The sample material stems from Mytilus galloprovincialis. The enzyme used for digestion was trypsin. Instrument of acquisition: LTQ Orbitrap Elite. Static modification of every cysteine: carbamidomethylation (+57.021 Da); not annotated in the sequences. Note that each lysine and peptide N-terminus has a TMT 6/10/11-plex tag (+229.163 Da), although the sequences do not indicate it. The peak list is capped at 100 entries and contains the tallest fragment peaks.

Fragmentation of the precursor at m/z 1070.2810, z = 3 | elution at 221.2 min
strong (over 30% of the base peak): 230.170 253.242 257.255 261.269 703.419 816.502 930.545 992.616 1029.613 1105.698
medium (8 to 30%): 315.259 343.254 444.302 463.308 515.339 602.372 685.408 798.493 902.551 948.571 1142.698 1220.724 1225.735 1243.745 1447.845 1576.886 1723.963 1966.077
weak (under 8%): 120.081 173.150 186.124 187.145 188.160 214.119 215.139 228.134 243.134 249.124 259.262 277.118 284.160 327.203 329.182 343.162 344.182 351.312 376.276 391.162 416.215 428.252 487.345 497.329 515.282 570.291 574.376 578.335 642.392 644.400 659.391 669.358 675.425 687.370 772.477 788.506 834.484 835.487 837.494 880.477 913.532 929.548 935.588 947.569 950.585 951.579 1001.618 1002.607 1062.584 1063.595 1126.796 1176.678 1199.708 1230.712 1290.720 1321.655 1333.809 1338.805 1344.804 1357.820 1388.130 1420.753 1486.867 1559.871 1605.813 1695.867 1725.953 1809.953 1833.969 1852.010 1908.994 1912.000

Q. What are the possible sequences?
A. ITASTLNVITLEFENLDIGKDSK - very strong

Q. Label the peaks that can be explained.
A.
  376.276 y1
  463.308 y2
  578.335 y3
  935.588 y4
  992.616 y5
  1105.698 y6
  1220.724 y7
  1333.809 y8
  1447.845 y9
  1576.886 y10
  1723.963 y11
  1966.077 y13
  343.254 b1
  444.302 b2
  515.339 b3
  602.372 b4
  703.419 b5
  816.502 b6
  930.545 b7
  1029.613 b8
  1142.698 b9
  1243.745 b10
  1559.871 y10-17
  497.329 b3-18
  685.408 b5-18
  798.493 b6-18
  1225.735 b10-18
  315.259 a1
  487.345 a3
  574.376 a4
  675.425 a5
  788.506 a6
  902.551 a7
  1001.618 a8
  186.124 int(NV-28)
  187.145 int(TL-28)
  214.119 int(NV)
  215.139 int(TL)
  228.134 int(LN)
  243.134 int(LE)
  249.124 int(EF-28)
  277.118 int(EF)
  327.203 int(LNV)
  329.182 int(TLN)
  343.162 int(NLD)
  344.182 int(TLE)
  391.162 int(FEN)
  416.215 int(STLN)
  428.252 int(TLNV)
  120.081 immonium F
  230.170 intact tag

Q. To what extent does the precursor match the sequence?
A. We calculate m/z 1070.2810, so the error is 0.0 ppm.

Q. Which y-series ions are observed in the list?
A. y1, y2, y3, y4, y5, y6, y7, y8, y9, y10, y11 and y13.

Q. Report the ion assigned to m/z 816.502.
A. m/z 816.502 is assigned as b6, that is, the first 6 residues (ITASTL), charge 1+.

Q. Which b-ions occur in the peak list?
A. b1, b2, b3, b4, b5, b6, b7, b8, b9 and b10.